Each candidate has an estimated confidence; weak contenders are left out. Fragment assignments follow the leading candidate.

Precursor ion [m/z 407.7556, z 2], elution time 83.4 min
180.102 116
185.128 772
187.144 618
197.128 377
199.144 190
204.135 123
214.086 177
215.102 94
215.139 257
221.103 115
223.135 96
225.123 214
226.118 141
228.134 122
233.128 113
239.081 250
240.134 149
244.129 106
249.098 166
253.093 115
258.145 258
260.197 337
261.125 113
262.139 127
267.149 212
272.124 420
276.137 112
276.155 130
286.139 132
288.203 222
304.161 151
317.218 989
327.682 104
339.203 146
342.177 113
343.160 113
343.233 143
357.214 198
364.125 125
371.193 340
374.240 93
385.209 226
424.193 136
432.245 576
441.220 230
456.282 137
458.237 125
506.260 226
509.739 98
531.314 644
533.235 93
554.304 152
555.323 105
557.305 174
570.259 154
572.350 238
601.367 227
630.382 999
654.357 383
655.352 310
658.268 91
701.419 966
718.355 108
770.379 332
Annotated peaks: 260.197 [y2], 317.218 [y3], 432.245 [y4], 531.314 [y5], 630.382 [y6], 701.419 [y7], 185.128 [b2], 272.124 [VDG internal], 286.139 [DGI internal], 371.193 [VVDG internal], 385.209 [AVVD internal]
Call: LAVVDGIK, probability 99%
Molecular formula: C37H67N9O11; Theoretical neutral mass: 813.4960 Da; Mass error: +0.8 ppm; Cleavages seen: 6 of 7; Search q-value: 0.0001; Source protein: Type III restriction system endonuclease (res, Q8KDY3); Residues: 836-843; Taxon: Chlorobaculum tepidum; Precursor neutral mass: 813.497 Da; Order not shown by the fragments: I7-K8
Likely also present: FFQAVQHDTLHER/4 at m/z 407.70, with 304.161 [y2], 441.220 [y3], 554.304 [y4], 655.352 [y5], 770.379 [y6]

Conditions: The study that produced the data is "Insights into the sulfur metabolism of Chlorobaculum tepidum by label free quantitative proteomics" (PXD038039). The sample under study is from Chlorobaculum tepidum TLS. Proteins were proteolysed with trypsin. The spectra were recorded with HCD fragmentation.